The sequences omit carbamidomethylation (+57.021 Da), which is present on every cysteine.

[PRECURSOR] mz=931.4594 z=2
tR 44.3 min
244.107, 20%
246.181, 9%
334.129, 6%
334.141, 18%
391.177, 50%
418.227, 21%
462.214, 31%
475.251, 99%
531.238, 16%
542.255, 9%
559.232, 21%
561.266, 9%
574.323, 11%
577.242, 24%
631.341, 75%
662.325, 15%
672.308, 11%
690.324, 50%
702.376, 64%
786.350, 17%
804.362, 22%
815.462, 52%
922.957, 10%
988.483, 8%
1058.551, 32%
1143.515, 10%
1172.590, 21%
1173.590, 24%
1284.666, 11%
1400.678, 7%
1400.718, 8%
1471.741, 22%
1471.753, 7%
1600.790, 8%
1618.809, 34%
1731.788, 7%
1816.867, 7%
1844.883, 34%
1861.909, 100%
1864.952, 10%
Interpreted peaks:
m/z 244.11: b2
m/z 246.18: y2
m/z 334.14: FAD internal
m/z 391.18: b3
m/z 418.23: y4
m/z 462.21: b4
m/z 475.25: y5
m/z 559.23: b5-H2O
m/z 574.32: y6
m/z 577.24: b5
m/z 631.34: y7
m/z 662.33: a6
m/z 672.31: b6-H2O
m/z 690.32: b6
m/z 702.38: y8
m/z 786.35: b7-H2O
m/z 804.36: b7
m/z 815.46: y9
m/z 1058.55: y11
m/z 1143.52: b10-NH3
m/z 1172.59: y12
m/z 1173.59: y12 M+1
m/z 1471.74: y15
m/z 1600.79: y16-H2O
m/z 1618.81: y16
m/z 1861.91: prec
Suggested sequence: GWFADLNQDLAGVGGDVK [almost certain, 99%]
Mods: none | Molecular formula: C83H124N22O27 | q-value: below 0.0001 | Protein: Outer membrane protein assembly factor BamA (bamA, A0A0H3C9L0) | Protein positions: 595-612 | Precursor neutral mass: 1860.904 Da | Order not shown by the fragments: G1-W2, Q8-D9, G15-D16, V17-K18

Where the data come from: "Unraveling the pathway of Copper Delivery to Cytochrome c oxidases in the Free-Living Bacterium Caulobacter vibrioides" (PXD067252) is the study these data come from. The sample material stems from Caulobacter vibrioides NA1000. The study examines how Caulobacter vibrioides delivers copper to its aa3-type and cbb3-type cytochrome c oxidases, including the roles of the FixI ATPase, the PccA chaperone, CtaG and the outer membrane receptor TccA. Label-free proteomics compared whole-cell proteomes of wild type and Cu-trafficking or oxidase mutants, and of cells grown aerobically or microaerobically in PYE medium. The sample: strain: NA1000; material: whole cells. Proteins were cut into peptides with trypsin. The mass spectrometer was timsTOF Pro.